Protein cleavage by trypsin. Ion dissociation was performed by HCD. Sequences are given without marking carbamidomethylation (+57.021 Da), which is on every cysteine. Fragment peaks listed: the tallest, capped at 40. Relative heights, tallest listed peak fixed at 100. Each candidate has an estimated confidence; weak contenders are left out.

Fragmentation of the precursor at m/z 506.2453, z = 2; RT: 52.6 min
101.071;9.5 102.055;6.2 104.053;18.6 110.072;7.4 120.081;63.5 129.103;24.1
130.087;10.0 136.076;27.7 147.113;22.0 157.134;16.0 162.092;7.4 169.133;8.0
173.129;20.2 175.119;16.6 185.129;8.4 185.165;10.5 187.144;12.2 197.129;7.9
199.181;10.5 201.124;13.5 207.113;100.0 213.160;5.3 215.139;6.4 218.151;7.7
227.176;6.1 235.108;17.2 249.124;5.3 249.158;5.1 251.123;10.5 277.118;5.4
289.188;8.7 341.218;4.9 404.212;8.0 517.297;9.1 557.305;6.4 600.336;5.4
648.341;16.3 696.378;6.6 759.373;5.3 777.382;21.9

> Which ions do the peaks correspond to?
102.055 immonium E, 104.053 immonium M, 120.081 immonium F, 129.103 y1-H2O, 130.087 y1-NH3, 147.113 y1, 201.124 y2-NH3, 207.113 a2, 218.151 y2, 235.108 b2, 249.124 FE-CO internal, 277.118 FE internal, 289.188 y3, 404.212 y4, 517.297 y5, 648.341 y6, 759.373 y7-H2O, 777.382 y7

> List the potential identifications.
SFEMLDAAK
Estimated probability: 0.99
Runners-up: none close